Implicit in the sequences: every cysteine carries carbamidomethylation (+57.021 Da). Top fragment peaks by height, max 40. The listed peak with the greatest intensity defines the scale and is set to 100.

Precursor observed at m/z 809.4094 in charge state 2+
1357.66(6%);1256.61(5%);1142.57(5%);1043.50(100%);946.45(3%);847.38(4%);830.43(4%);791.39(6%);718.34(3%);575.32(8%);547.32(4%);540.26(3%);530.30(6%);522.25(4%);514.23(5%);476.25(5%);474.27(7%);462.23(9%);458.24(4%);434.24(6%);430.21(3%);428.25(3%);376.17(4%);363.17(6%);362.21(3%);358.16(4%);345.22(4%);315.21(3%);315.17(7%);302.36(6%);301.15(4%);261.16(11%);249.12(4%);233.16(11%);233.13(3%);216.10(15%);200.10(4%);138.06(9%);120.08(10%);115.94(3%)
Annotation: 345.22 (y(3) +GLR), 474.27 (y(4) +E), 718.34 (y(6) +ED), 847.38 (y(7) +E), 946.45 (y(8) +V), 1043.50 (y(9) +P), 522.25 (y(9)(2+)), 1142.57 (y(10) +V), 1256.61 (y(11) +N), 1357.66 (y(12) +T), 261.16 (b(2) +IF), 362.21 (b(3) +T), 476.25 (b(4) +N), 575.32 (b(5) +V), 458.24 (b(4)-H2O), 233.16 (a(2)), 547.32 (a(5)), 216.10 (internal TN), 249.12 (internal FT), 315.17 (internal TNV), 358.16 (internal VEE), 363.17 (internal FTN), 462.23 (internal FTNV), 120.08 (imm. F)
Sequence: IFTNVPVEEDEGLR (confident, 99%)
PTMs: none
Elemental formula: C71H112N18O25
Theoretical neutral mass: 1616.8046 Da
Mass error: -0.2 ppm
Cleavages seen: 9 of 13
Source protein: Probable sphingosine-1-phosphate lyase (lpg2176, Q5ZTI6)
Residues the ladder does not order: I1-F2, E9-D10, G12-R14

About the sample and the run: The sample derives from Legionella pneumophila. Protease: trypsin. Instrument used: Q Exactive. Fragmentation used: HCD.